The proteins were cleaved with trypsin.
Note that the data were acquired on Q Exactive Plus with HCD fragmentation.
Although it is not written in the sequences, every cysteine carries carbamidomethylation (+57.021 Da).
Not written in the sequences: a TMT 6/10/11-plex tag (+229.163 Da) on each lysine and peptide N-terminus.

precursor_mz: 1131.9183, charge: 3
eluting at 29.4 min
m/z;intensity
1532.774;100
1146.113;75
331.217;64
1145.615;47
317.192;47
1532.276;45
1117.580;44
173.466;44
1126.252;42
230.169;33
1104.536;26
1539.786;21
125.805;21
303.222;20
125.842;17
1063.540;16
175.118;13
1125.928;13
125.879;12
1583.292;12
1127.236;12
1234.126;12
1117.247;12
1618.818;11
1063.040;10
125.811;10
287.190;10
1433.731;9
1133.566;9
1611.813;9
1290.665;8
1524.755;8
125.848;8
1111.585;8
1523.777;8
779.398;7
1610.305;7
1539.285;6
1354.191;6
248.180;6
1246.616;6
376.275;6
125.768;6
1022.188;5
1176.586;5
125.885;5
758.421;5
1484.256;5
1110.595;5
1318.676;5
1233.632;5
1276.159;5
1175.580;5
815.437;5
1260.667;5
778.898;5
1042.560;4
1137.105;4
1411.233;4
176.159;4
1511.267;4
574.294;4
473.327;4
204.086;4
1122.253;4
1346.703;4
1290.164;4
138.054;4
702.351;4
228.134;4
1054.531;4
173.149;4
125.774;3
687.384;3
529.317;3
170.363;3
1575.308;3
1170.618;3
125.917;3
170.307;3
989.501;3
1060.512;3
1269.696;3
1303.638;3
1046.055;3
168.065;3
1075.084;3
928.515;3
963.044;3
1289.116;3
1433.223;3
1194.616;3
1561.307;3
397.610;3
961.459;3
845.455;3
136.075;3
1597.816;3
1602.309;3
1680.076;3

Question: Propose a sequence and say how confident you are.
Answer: TPTGTASSGDAAGPRPLSAAEVQNIIQAADAAR (prob. 99%)

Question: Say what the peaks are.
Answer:
1532.774  y32²⁺ 13C
1146.113  y23²⁺ 13C
331.217  b1
1145.615  y23²⁺
317.192  y3
1532.276  y32²⁺
1126.252  precursor-NH3³⁺
230.169  tag ion
1104.536  b10
1539.786  b30²⁺ 13C
303.222  a1
1063.540  b21²⁺ 13C
175.118  y1
1125.928  precursor-H2O³⁺
1234.126  b24²⁺ 13C
1063.040  b21²⁺
1433.731  y30²⁺ 13C
1290.665  b25²⁺ 13C
1523.777  y15-NH3
779.398  b15²⁺ 13C
1610.305  b32²⁺
1539.285  b30²⁺
1354.191  y28²⁺
1246.616  b12
1176.586  b23²⁺
758.421  b6
1318.676  y27²⁺
1233.632  b24²⁺
1175.580  b11
815.437  y8
778.898  b15²⁺
1042.560  y10
1137.105  y23-NH3²⁺
574.294  y6
1346.703  b26²⁺
1290.164  b25²⁺
702.351  y7
228.134  internal VQ
1054.531  b21-NH3²⁺
687.384  b5
529.317  b3
1170.618  y11
989.501  b9
1269.696  y12
1303.638  b13
1046.055  y20²⁺
928.515  y9
1433.223  y30²⁺
1194.616  y24-NH3²⁺
845.455  b7